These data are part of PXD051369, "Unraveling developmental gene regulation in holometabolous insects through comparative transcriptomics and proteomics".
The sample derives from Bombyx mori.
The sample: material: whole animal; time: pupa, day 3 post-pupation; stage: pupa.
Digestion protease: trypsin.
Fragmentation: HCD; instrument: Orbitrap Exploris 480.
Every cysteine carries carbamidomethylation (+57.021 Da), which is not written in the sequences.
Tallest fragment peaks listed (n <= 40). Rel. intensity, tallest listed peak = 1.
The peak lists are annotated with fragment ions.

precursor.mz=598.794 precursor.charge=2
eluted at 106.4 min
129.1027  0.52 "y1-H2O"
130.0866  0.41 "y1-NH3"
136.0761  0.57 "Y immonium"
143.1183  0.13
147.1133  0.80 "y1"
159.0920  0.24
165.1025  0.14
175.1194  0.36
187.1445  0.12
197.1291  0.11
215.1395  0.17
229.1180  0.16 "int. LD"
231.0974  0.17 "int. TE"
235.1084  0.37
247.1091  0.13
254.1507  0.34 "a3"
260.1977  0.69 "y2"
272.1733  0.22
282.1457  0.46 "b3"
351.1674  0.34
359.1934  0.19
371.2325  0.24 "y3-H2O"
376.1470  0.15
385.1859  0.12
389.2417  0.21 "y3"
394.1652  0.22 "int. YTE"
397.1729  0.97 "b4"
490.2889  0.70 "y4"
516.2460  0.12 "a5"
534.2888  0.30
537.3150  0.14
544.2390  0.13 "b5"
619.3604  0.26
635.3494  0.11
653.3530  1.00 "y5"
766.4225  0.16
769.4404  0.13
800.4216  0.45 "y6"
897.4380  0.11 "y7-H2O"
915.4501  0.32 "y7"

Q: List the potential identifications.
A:
* (-17.03)-QGLDFYTELK	very high, 99%

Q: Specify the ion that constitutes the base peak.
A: m/z 653.3530 is identified as y5, representing the last 5 residues (YTELK), charge 1+.

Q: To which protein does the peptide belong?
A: Probable methylmalonate-semialdehyde/malonate-semialdehyde dehydrogenase [acylating], mitochondrial (A0A8R1WNM9), residues 489 to 498 (not unique: other genes encoding it, 1).

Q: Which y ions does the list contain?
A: y1, y2, y3, y4, y5, y6 and y7.

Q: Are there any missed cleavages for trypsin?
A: No, none.